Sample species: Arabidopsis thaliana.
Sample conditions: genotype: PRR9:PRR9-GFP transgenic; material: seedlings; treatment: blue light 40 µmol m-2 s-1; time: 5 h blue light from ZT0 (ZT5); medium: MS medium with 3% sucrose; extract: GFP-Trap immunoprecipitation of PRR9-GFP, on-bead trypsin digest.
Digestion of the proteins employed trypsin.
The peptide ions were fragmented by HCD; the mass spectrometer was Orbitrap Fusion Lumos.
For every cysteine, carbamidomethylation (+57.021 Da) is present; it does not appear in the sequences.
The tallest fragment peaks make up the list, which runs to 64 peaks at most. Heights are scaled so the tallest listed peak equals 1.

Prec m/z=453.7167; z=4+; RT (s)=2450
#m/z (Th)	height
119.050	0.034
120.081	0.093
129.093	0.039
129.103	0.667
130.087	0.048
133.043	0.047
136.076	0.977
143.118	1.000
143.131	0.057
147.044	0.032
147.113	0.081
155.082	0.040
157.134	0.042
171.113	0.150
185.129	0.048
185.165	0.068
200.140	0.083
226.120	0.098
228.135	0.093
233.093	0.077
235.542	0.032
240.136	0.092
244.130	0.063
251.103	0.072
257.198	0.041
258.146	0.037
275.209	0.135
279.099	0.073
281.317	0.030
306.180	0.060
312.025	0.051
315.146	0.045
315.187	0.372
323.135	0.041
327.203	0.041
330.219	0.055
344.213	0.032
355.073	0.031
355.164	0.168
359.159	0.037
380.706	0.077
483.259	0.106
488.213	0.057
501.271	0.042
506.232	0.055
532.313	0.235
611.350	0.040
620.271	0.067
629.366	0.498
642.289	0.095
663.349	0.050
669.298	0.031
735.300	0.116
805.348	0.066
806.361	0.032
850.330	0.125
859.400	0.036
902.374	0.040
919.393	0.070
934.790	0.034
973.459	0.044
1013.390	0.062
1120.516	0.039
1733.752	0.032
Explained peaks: {"147.113": "y1 +K", "275.209": "y2 +K", "532.313": "y5 +GAE", "629.366": "y6 +P", "315.187": "y6(2+)", "973.459": "y9 +NDD", "1120.516": "y10 +F", "171.113": "b2 +GI", "669.298": "b12(2+)", "129.103": "y1-H2O", "130.087": "y1-NH3", "257.198": "y2-H2O", "258.146": "y5-NH3(2+)", "611.350": "y6-H2O", "143.118": "a2", "306.180": "a3", "155.082": "int(PG)", "226.120": "int(PGA)", "244.130": "int(DK)", "251.103": "int(YD-CO)", "279.099": "int(YD)", "355.164": "int(PGAE)", "359.159": "int(DDK)", "483.259": "int(PGAEK)", "120.081": "immonium F", "136.076": "immonium Y"}
Possible identities:
1) GIYDDKFNDDPGAEKK [0.99]
PTMs: none
Error: +0.2 ppm
Matched intensity: 71%
Bond coverage: 8 of 15